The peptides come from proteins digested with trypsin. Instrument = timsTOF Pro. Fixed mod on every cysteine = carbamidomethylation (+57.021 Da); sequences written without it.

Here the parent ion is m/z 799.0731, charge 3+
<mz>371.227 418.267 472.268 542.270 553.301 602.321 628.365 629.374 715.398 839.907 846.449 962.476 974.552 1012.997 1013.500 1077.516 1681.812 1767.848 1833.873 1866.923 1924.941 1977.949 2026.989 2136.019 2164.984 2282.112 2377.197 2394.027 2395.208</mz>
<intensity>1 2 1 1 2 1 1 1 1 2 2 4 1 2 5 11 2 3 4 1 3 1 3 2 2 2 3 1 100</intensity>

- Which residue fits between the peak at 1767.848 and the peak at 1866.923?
  The gap is 99.075, which matches valine (V), residue mass 99.068.

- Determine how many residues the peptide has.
  The peptide is 22 residues long.

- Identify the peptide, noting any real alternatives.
  IKETGVSPSFDEMKEALDLASK
Est. probability: 0.99

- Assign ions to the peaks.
  418.267 y4, 846.449 y8, 974.552 y9, 553.301 y10^2, 1767.848 y16, 1866.923 y17, 962.476 y18^2, 1012.997 y19^2, 1077.516 y20^2, 2282.112 y21, 371.227 b3, 628.365 b6, 715.398 b7, 839.907 b15^2, 1977.949 b18, 2136.019 y20-H2O, 2395.208 precursor, 1013.500 y19^2+i

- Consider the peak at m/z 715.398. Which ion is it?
  The ion b7 accounts for m/z 715.398: the first 7 residues (IKETGVS), charge 1+.

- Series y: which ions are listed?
  y4, y8, y9, y10, y16, y17, y18, y19, y20 and y21.